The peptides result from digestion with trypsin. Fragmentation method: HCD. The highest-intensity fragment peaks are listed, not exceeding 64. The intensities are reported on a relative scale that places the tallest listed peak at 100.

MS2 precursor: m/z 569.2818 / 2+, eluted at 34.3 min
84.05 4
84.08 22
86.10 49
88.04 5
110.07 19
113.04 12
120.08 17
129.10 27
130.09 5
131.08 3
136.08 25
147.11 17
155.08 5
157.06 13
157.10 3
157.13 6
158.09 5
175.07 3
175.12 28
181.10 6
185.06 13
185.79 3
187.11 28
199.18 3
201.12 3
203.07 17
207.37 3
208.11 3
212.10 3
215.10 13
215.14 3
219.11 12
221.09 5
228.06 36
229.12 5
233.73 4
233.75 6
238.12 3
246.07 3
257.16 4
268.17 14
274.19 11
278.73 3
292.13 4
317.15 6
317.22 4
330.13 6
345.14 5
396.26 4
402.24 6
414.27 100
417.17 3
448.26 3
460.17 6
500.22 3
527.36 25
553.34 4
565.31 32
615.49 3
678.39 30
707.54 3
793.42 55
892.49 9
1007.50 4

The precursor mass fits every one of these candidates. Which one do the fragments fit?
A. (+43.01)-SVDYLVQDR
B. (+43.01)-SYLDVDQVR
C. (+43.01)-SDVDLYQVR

It's C: (+43.01)-SDVDLYQVR.

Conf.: 99%
Explained peaks: imm(Q-NH3) (84.05) | imm(L/I) (86.10) | imm(D) (88.04) | imm(Y) (136.08) | y1-NH3 (158.09) | y1 (175.12) | b2-H2O (228.06) | b2 (246.07) | y2-NH3 (257.16) | y2 (274.19) | a3 (317.15) | internal-DVD (330.13) | b3 (345.14) | y3 (402.24) | b4 (460.17) | y4 (565.31) | y5 (678.39) | y6 (793.42) | y7 (892.49)